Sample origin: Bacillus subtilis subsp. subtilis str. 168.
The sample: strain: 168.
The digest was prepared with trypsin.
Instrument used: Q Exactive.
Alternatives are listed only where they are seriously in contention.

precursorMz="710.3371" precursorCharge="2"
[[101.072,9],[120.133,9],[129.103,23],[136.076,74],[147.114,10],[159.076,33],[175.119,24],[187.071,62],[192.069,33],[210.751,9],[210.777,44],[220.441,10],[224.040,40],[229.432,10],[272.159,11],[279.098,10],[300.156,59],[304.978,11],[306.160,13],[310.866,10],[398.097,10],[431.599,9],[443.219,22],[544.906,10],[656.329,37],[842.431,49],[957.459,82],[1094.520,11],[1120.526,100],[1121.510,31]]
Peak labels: 136.076 (Y immonium); 159.076 (a2); 175.119 (y1); 187.071 (b2); 272.159 (a3); 279.098 (int. YD); 300.156 (b3); 306.160 (y2); 443.219 (y3); 656.329 (y5); 842.431 (y7); 957.459 (y8); 1120.526 (y9)
Rank 1: DAIYDSVNVHMR
ID confidence: 0.99
PTMs: none
Molecular formula: C60H94N18O20S
Error: -1.1 ppm
Bond coverage: 8 of 11
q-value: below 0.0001
Protein: Asparagine synthetase [glutamine-hydrolyzing] 1 (asnB, P54420)
Taxon: Bacillus subtilis